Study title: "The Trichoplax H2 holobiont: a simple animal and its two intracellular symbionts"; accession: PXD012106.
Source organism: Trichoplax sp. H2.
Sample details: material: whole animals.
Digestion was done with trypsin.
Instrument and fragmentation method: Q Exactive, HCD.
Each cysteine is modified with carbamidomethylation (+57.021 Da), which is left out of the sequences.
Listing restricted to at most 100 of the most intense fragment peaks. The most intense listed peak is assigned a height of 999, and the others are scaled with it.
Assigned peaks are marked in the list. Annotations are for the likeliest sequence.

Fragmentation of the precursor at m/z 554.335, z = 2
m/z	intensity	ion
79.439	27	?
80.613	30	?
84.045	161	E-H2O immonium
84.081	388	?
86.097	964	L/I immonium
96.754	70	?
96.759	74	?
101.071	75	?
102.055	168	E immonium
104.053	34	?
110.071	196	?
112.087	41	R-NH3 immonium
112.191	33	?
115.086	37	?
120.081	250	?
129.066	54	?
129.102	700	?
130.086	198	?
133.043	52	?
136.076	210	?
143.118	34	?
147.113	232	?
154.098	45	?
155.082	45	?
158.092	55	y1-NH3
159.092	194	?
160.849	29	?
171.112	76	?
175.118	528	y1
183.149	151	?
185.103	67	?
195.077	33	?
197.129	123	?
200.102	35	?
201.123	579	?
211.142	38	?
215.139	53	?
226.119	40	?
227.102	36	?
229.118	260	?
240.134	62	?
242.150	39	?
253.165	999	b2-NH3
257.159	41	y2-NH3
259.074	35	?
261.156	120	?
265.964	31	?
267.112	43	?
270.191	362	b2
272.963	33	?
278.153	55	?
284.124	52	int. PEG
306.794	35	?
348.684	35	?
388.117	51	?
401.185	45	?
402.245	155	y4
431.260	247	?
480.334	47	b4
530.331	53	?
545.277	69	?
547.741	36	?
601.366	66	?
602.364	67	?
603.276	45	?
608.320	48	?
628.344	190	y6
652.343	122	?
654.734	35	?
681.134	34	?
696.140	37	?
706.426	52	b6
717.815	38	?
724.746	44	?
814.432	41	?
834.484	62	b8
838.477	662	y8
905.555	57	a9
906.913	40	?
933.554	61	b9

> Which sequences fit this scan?
IRPLPEGAVR
Estimated probability: 95%
Alternatives: none in contention

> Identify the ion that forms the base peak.
The signal at m/z 253.165 is annotated b2-NH3: the first 2 residues (IR), charge 1+ after loss of ammonia.